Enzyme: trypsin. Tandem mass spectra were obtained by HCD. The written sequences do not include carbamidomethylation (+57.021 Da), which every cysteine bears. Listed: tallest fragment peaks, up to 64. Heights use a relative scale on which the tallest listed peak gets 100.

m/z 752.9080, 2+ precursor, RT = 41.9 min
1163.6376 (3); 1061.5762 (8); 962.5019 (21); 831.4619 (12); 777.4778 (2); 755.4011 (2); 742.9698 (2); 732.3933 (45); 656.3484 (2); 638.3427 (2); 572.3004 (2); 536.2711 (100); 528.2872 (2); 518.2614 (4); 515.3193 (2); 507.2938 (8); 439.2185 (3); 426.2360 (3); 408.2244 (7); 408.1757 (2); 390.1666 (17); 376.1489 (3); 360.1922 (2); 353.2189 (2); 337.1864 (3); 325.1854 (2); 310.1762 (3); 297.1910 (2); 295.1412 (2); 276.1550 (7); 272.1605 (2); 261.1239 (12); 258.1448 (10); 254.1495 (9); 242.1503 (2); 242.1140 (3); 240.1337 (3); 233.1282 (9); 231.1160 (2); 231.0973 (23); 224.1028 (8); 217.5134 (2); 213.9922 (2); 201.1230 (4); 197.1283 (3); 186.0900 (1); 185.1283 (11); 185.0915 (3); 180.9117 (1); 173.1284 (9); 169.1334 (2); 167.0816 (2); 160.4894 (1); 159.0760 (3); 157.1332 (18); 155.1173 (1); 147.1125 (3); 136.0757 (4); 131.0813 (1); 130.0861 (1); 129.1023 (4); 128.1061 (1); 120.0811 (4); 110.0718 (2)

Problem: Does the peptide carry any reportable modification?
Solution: No, nothing to report.

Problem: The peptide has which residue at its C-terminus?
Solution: That is lysine (K).

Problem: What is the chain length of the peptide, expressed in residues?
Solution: Residues: 14.

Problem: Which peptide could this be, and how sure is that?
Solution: ALGTTVMVPVPYEK [confident]

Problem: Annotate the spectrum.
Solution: [(129.10, "y(1)-H2O"), (130.09, "y(1)-NH3"), (131.08, "internal GT-CO"), (136.08, "Y immonium"), (147.11, "y(1)"), (157.13, "a(2)"), (159.08, "internal GT"), (169.13, "internal VP-CO"), (173.13, "internal TV-CO"), (185.13, "b(2)"), (197.13, "internal VP"), (201.12, "internal TV"), (231.12, "internal VM"), (233.13, "internal PY-CO"), (242.15, "b(3)"), (254.15, "internal LGT-H2O"), (258.14, "y(2)-H2O"), (261.12, "internal PY"), (272.16, "internal LGT"), (276.16, "y(2)"), (325.19, "b(4)-H2O"), (360.19, "internal VPY"), (390.17, "internal PYE"), (426.24, "b(5)-H2O"), (439.22, "y(3)"), (518.26, "y(4)-H2O"), (536.27, "y(4)"), (656.35, "b(7)-H2O"), (732.39, "y(6)"), (831.46, "y(7)"), (962.50, "y(8)"), (1061.58, "y(9)")]

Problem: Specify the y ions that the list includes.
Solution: y1, y2, y3, y4, y6, y7, y8 and y9.

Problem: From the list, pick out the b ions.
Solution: b2 and b3.